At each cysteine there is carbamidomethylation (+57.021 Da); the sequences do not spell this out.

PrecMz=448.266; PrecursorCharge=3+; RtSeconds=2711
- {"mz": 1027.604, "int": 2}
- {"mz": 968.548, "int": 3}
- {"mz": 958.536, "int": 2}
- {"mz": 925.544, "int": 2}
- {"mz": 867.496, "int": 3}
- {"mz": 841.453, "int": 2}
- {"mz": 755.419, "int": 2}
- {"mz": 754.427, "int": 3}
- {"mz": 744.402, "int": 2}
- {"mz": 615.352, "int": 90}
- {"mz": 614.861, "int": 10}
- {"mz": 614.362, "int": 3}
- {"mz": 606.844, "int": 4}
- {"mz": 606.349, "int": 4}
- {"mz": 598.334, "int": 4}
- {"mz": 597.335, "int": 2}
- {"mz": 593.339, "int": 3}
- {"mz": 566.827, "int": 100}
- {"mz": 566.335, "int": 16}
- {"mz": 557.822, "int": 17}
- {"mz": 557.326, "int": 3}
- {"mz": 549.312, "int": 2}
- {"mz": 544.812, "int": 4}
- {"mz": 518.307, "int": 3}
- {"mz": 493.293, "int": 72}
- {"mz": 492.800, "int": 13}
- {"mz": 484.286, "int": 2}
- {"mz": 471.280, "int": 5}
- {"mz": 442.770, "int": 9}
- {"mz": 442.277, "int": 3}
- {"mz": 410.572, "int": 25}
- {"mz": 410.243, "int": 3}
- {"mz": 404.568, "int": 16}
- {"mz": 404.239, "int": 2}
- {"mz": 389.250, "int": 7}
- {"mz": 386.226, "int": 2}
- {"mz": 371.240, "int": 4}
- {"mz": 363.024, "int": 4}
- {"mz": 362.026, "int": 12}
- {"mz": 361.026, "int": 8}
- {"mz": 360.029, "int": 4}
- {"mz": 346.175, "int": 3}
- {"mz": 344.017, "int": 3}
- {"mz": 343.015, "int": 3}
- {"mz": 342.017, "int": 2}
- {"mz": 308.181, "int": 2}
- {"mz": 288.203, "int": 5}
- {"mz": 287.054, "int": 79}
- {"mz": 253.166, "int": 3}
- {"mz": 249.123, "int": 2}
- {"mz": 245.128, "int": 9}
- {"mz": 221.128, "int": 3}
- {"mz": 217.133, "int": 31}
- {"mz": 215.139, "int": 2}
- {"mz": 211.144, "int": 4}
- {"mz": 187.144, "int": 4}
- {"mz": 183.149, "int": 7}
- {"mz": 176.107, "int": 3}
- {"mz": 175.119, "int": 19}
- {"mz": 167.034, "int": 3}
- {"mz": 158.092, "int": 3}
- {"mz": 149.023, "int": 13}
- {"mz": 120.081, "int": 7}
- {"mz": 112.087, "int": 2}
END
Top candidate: IPFTLRPQ(+0.98)TLR
Match probability: 99%
Mods: deamidation on Q8; Molecular formula: C62H103N17O16; Calculated mass: 1341.7769 Da; Explained intensity: 65%; Cleavages seen: 9 of 10; Organism: Homo sapiens
Identified fragments:
y9++: 566.827
y5: 615.352
y8++: 493.293
int(PF-CO): 217.133
y10+++: 410.572
y1: 175.119
y9-H2O++: 557.822
y7++: 442.770
int(PF): 245.128
y3: 389.250
a2: 183.149
imm(F): 120.081
y2: 288.203
y10-NH3++: 606.844
b2: 211.144
int(TL-CO): 187.144
y10-H2O++: 606.349
y3-H2O: 371.240
y8-NH3: 968.548
y1-NH3: 158.092
int(PFT): 346.175
y6-NH3: 754.427
int(FT-CO): 221.128
int(FTLR): 518.307
int(FT): 249.123
y5-H2O: 597.335
y6++: 386.226
y8-H2O++: 484.286
int(TL): 215.139
imm(R-NH3): 112.087

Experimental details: Sample species: Homo sapiens. Proteolytic enzyme: trypsin. Fragmentation technique: HCD.